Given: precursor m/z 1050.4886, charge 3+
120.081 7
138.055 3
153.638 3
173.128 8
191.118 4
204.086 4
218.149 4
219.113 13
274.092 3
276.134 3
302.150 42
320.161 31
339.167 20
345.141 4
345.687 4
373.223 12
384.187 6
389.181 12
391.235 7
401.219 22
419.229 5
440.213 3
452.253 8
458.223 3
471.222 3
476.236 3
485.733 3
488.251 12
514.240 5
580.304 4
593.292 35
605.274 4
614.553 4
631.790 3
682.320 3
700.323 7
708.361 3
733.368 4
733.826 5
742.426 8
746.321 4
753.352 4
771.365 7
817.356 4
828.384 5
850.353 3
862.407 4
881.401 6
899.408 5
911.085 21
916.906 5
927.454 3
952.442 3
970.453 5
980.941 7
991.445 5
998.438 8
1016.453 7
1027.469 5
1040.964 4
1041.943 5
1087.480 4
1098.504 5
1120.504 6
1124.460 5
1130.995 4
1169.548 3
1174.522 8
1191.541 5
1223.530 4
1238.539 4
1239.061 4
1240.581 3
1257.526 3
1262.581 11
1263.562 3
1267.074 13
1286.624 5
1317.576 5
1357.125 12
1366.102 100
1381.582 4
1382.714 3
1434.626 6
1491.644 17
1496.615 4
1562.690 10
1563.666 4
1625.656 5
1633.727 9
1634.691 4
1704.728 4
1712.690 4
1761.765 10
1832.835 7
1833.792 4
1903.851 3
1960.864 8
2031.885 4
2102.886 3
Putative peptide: FATVPTGGASSAAAGAAGAAAGGDAAEEEKEEEAK
ID confidence: 0.99
Molecular formula: C130H205N37O54
Monoisotopic mass: 3148.4433 Da
Mass error: +0.2 ppm
Explained intensity: 58%
Bonds covered: 28 of 34
Source protein: Large ribosomal subunit protein P2B (RPP2B, P02400)
Protein positions: 63-97
Observed mass: 3148.444 Da
Residues the ladder does not order: F1-A2, G8-A9, G23-D24, A34-K35
Peaks accounted for:
immonium F	120.081
a2	191.118
y2	218.149
b2	219.113
b3-H2O	302.150
b3	320.161
internal-PTGGA	384.187
a4	391.235
b4-H2O	401.219
b4	419.229
y4-H2O	458.223
y4	476.236
y5	605.274
y11 2+	631.790
y6	733.368
y14 2+	746.321
y16 2+	817.356
y7	862.407
y18 2+	881.401
y19 2+	916.906
y20 2+	952.442
y21 2+	980.941
y8	991.445
y22 2+	1016.453
y24 2+	1087.480
y9	1120.504
y25 2+	1130.995
y26 2+	1174.522
y10	1191.541
y28 2+	1238.539
y11	1262.581
y29 2+	1267.074
y30 2+	1317.576
y31-H2O 2+	1357.125
y31 2+	1366.102
y13	1434.626
y14	1491.644
y15	1562.690
y16	1633.727
y17	1704.728
y18	1761.765
y19	1832.835
y20	1903.851
y21	1960.864
y22	2031.885

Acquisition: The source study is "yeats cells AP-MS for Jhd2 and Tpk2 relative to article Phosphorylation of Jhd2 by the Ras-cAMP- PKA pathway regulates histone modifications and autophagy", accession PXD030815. Sample from Saccharomyces cerevisiae. The sample: material: affinity-purified protein complexes from cell lysate; medium: YPD rich medium; time: grown to OD600 1.0; extract: anti-FLAG or IgG bead affinity purification, on-bead trypsin digest. enzyme=trypsin. Precursors were fragmented using HCD; instrument: Q Exactive HF.